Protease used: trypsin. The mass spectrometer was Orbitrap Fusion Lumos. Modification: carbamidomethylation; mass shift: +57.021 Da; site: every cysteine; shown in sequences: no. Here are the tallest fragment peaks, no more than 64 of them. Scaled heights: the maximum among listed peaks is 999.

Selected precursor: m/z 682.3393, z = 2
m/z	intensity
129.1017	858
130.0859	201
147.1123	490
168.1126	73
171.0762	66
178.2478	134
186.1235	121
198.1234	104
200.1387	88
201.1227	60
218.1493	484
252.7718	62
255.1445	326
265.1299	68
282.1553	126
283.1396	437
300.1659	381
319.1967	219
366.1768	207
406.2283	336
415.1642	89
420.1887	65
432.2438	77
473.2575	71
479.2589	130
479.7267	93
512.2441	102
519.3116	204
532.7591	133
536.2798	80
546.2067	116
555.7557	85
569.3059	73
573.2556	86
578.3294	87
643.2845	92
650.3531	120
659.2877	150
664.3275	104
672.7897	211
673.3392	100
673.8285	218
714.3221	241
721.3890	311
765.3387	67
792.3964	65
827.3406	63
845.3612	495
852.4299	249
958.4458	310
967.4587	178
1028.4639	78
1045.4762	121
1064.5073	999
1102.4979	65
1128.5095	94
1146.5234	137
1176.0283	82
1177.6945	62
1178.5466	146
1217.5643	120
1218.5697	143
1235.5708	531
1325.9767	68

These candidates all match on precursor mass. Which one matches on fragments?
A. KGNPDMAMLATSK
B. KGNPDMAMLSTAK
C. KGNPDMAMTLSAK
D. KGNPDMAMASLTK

B.

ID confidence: 0.99
Fragment matches:
129.1017 y1-18
130.0859 y1-17
147.1123 y1
168.1126 b2-18
186.1235 b2
200.1387 y2-18
201.1227 y2-17
218.1493 y2
282.1553 b3-18
283.1396 b3-17
300.1659 b3
319.1967 y3
406.2283 y4
415.1642 internal PDMA
479.7267 b9^2
512.2441 b5
519.3116 y5
532.7591 y10^2
546.2067 internal PDMAM
643.2845 b6
650.3531 y6
659.2877 internal PDMAML
673.8285 prec-17^2
714.3221 b7
721.3890 y7
845.3612 b8
852.4299 y8
958.4458 b9
967.4587 y9
1045.4762 b10
1064.5073 y10
1128.5095 b11-18
1146.5234 b11
1178.5466 y11
1217.5643 b12
1218.5697 b12+i
1235.5708 y12